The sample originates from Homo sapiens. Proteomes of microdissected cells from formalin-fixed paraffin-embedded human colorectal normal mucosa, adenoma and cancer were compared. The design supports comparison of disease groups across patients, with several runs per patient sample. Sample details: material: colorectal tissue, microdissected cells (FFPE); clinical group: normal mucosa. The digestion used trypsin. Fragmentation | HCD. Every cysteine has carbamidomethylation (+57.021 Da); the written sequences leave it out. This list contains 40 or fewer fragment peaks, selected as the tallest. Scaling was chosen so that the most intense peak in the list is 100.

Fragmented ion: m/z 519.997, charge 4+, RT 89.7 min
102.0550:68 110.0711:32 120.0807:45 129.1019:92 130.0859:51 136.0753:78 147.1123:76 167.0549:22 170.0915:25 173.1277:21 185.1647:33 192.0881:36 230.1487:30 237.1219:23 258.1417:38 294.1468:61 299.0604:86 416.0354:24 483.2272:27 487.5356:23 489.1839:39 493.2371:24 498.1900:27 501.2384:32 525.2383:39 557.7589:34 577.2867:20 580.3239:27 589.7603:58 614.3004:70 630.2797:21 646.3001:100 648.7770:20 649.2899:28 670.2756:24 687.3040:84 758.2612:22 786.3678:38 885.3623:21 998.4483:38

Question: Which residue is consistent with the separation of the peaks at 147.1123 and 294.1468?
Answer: Gap 147.0345: methionine (M) with oxidation, residue mass 147.0354.

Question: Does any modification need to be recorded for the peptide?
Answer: Yes; oxidation on M16.

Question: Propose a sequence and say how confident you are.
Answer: ERTNEGVIEFRSYSDM[Oxidation]K (99%)

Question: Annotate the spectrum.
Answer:
mz,ion
102.0550,a1
120.0807,F immonium
129.1019,y1-H2O
130.0859,y1-NH3
136.0753,Y immonium
147.1123,y1
230.1487,y2-CH4SO
294.1468,y2
483.2272,y12^3
493.2371,y8-CH4SO^2
501.2384,b4
525.2383,y8^2
557.7589,y9-CH4SO^2
589.7603,y9^2
614.3004,y10-CH4SO^2
630.2797,b5
646.3001,y10^2
670.2756,b6-NH3
687.3040,b6
786.3678,b7
885.3623,y7-NH3

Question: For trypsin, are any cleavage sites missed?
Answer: 2, after R2 and R11.

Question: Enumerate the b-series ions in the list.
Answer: b4, b5, b6 and b7.

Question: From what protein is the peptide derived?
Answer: Serine/arginine-rich splicing factor 6 (SRSF6, Q13247), residues 144 to 160.

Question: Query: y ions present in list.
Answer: y1, y2, y8, y9, y10 and y12.